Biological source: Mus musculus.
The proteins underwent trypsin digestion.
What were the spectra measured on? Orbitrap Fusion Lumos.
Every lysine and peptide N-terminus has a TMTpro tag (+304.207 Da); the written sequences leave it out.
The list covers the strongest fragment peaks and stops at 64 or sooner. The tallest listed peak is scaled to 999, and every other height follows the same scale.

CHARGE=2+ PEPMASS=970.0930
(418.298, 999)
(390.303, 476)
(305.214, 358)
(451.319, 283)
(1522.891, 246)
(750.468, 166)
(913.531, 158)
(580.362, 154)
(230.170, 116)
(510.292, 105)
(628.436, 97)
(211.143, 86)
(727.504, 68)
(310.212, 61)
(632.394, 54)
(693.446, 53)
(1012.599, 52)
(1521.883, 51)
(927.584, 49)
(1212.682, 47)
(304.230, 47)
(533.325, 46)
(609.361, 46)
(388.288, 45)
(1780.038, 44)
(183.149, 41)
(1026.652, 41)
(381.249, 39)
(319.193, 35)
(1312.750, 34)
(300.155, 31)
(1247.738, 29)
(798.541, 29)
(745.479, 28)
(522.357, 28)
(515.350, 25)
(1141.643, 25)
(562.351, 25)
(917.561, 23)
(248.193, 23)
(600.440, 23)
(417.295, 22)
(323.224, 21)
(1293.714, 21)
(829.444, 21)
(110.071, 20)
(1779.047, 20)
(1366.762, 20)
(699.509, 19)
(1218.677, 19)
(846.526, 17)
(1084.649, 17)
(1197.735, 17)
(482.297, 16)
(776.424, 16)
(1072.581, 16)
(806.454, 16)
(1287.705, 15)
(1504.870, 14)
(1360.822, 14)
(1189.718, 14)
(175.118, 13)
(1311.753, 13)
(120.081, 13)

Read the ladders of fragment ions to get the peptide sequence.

With a charge of 2+, the precursor at m/z 970.0930 amounts to 1938.171 Da as a neutral molecule.

y ladder as read from the C-terminus, with water plus a proton (19.018) as the base:
y1 451.319: +432.301 = K(+304.21)
y2 580.362: +129.043 = E
y3 693.446: +113.084 = L/I
y4 750.468: +57.022 = G
y5 913.531: +163.063 = Y
y6 1012.599: +99.068 = V
y7 1141.643: +129.044 = E
y8 1212.682: +71.039 = A
y9 1311.753: +99.071 = V
y11 1521.883: +210.130 = tentatively L/I + P, order unknown
Gap between the last y ion and the whole peptide (MH+): 417.30 = L/I with the terminal +304.21

For the b series, read from the N-terminus and start from a proton (1.007):
b1 418.298: +417.291 = L/I with the terminal +304.21
b2 515.350: +97.052 = P
b3 628.436: +113.086 = L/I
b4 727.504: +99.068 = V
b5 798.541: +71.037 = A
b6 927.584: +129.043 = E
b7 1026.652: +99.068 = V
b8 1189.718: +163.066 = Y

The spectrum is assigned to IPLVAEVYGIEK, calculated mass 1938.169 Da. Telling L from I takes more than these masses.

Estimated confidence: 99%
Ion assignments: 451.32 (y1+), 580.36 (y2+), 693.45 (y3+), 750.47 (y4+), 913.53 (y5+), 1012.60 (y6+), 1141.64 (y7+), 1212.68 (y8+), 1311.75 (y9+), 1521.88 (y11+), 418.30 (b1+), 515.35 (b2+), 628.44 (b3+), 727.50 (b4+), 798.54 (b5+), 927.58 (b6+), 1026.65 (b7+), 1189.72 (b8+), 562.35 (y2-H2O+), 1504.87 (y11-NH3+), 390.30 (a1+), 600.44 (a3+), 699.51 (a4+), 183.15 (int. PL-CO), 211.14 (int. PL), 300.16 (int. VAE), 310.21 (int. PLV), 381.25 (int. PLVA), 510.29 (int. PLVAE), 609.36 (int. PLVAEV), 305.21 (tag ion)